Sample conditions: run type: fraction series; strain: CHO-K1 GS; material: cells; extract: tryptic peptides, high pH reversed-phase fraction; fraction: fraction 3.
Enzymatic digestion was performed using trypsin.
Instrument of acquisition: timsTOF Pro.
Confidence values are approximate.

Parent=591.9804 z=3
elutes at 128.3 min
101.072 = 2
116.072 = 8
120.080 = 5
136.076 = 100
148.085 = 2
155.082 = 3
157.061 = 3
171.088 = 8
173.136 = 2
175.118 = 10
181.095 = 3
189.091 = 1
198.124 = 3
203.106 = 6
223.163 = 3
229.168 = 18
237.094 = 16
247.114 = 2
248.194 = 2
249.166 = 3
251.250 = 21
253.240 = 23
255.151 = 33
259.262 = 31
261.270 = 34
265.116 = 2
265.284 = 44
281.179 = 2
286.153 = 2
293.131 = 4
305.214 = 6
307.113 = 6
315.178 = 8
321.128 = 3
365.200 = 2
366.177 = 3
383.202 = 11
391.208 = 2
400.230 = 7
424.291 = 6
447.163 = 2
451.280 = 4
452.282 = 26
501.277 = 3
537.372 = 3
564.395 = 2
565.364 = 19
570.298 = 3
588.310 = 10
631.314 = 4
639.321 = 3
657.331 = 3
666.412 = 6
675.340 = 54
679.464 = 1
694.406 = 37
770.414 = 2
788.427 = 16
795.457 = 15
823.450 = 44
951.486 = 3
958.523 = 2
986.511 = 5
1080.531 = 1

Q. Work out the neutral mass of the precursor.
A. Neutral mass = 3 × (m/z − 1.00728) = 1772.919 Da.

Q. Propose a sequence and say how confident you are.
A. (+304.21)-FLEEYLSSTPQR
Reliability: almost certain

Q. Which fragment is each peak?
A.
* 136.076 = imm. Y
* 675.340 = y6
* 823.450 = b4
* 694.406 = b3
* 452.282 = b1
* 565.364 = b2
* 788.427 = y7
* 795.457 = a4
* 383.202 = y3-NH3
* 588.310 = y5
* 175.118 = y1
* 400.230 = y3
* 305.214 = intact tag
* 666.412 = a3
* 424.291 = a1
* 120.080 = imm. F
* 986.511 = b5
* 657.331 = y6-H2O
* 501.277 = y4
* 537.372 = a2
* 951.486 = y8
* 570.298 = y5-H2O
* 958.523 = a5
* 101.072 = imm. Q
* 286.153 = y2-NH3
* 770.414 = y7-H2O
* 1080.531 = y9